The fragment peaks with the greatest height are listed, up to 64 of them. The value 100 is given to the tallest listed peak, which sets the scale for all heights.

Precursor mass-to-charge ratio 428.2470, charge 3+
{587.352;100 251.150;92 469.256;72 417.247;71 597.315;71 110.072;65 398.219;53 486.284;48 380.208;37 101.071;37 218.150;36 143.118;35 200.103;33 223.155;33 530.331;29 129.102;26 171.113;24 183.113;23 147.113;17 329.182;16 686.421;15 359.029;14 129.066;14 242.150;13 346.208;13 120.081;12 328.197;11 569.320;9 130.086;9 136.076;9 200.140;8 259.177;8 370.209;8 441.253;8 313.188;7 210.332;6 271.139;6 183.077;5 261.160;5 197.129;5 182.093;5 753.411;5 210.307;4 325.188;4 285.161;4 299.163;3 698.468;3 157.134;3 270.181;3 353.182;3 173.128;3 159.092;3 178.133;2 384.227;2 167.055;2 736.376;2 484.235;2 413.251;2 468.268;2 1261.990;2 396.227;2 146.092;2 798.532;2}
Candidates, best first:
* HLFAQVGLAQAK (99%)
Modifications: none
Molecular formula: C59H95N17O15
Monoisotopic mass: 1281.7194 Da
Share of listed intensity explained: 84%
Cleavages seen: 10 of 11
Peak identities:
{587.352;100 [y6] 251.150;92 [b2] 469.256;72 [b4] 417.247;71 [y4] 597.315;71 [b5] 110.072;65 [H immonium] 398.219;53 [b3] 486.284;48 [?] 380.208;37 [b3-H2O] 101.071;37 [Q immonium] 218.150;36 [y2] 143.118;35 [internal GL-CO] 200.103;33 [internal AQ] 223.155;33 [a2] 530.331;29 [y5] 129.102;26 [y1-H2O] 171.113;24 [internal GL] 183.113;23 [?] 147.113;17 [y1] 329.182;16 [y3-NH3] 686.421;15 [y7] 359.029;14 [?] 129.066;14 [?] 242.150;13 [internal GLA] 346.208;13 [y3] 120.081;12 [F immonium] 328.197;11 [y3-H2O] 569.320;9 [a5] 130.086;9 [y1-NH3] 136.076;9 [?] 200.140;8 [y2-H2O] 259.177;8 [?] 370.209;8 [internal GLAQ] 441.253;8 [?] 313.188;7 [internal LAQ] 210.332;6 [?] 271.139;6 [internal AQA] 183.077;5 [?] 261.160;5 [internal LF] 197.129;5 [?] 182.093;5 [?] 753.411;5 [b7] 210.307;4 [?] 325.188;4 [?] 285.161;4 [?] 299.163;3 [b5^2+] 698.468;3 [?] 157.134;3 [?] 270.181;3 [internal VGL] 353.182;3 [?] 173.128;3 [?] 159.092;3 [?] 178.133;2 [?] 384.227;2 [internal LAQA] 167.055;2 [?] 736.376;2 [b7-NH3] 484.235;2 [?] 413.251;2 [?] 468.268;2 [?] 1261.990;2 [?] 396.227;2 [?] 146.092;2 [?] 798.532;2 [?]}

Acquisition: Organism(s): Bacillus subtilis subsp. subtilis str. 168. Recorded for this sample: strain: 168. Peptides were produced with trypsin as the protease. Recorded on Q Exactive.